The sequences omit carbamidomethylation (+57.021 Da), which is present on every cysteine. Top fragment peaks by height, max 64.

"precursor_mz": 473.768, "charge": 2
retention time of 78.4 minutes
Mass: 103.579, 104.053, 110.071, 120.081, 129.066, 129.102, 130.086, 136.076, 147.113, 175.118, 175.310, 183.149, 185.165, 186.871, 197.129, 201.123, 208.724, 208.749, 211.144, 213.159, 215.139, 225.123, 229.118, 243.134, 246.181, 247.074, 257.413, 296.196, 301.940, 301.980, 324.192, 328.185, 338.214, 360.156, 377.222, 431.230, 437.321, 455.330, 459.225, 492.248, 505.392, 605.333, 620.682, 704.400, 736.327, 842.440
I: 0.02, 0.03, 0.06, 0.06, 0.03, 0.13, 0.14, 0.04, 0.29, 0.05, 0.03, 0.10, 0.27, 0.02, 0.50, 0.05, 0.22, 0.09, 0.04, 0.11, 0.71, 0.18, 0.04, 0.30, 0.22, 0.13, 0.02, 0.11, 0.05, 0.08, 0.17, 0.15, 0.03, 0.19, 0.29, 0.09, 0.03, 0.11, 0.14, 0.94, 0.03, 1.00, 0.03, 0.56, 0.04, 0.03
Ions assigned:
y(1): 147.113
y(2): 246.181
y(3): 377.222
y(4): 492.248
y(5): 605.333
y(6): 704.400
b(2): 243.134
y(1)-H2O: 129.102
y(1)-NH3: 130.086
b(2)-H2O: 225.123
b(3)-H2O: 324.192
a(2): 215.139
int. LV-CO: 185.165
int. ID-CO: 201.123
int. LV: 213.159
int. ID: 229.118
int. DM: 247.074
int. VID: 328.185
int. IDM: 360.156
int. VIDM: 459.225
M immonium: 104.053
ID: ELVIDMVK [confident, 99%]
Mods: none; Elemental formula: C42H75N9O13S; Monoisotopic mass: 945.5205 Da; Matched intensity: 76%; Cleavages seen: 6 of 7; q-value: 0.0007; Neutral mass: 945.521 Da; Residues whose order the peaks leave open: E1-L2

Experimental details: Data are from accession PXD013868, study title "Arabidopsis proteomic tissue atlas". The sample was prepared from Arabidopsis thaliana. Sample details: strain: Columbia-0; genotype: wild type. Proteins were digested with trypsin. Run on Q Exactive HF, fragmented with HCD.